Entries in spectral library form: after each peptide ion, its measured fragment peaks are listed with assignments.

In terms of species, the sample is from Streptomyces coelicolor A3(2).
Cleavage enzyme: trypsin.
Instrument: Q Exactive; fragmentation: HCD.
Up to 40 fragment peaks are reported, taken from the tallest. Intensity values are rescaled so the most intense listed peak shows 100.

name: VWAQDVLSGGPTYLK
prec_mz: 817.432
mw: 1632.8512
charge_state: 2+
mz_values: [1348.692,1277.666,1184.653,1149.605,1085.588,1034.574,986.519,972.495,935.515,873.427,857.469,822.428,735.400,687.374,678.377,621.352,550.235,522.241,501.201,451.166,357.190,343.157,315.128,286.153,274.186,260.195,258.158,244.090,240.132,200.102,187.085,181.096,159.090,147.112,136.075,132.080,130.064,129.102,127.086,110.071]
intensity_values: [31.1,15.5,20.6,32.9,42.5,23.1,9.9,20.0,59.8,10.2,18.8,62.5,43.3,18.7,19.5,30.4,10.8,21.7,14.7,33.2,25.1,18.4,34.7,95.4,35.1,9.7,62.2,17.1,16.7,10.5,54.4,8.8,43.9,10.5,30.8,28.6,35.6,23.4,100.0,38.6]
annotation: ["y13","y12",null,"y11",null,"y10",null,null,"y9",null,null,"y8","y7",null,"y6","y5",null,null,null,null,"b3","internal QDV","internal AQD","b2",null,"y2","a2","internal QD",null,"internal AQ",null,null,"imm W","y1","imm Y",null,null,"y1-H2O",null,null]
Certainty: confident, 99%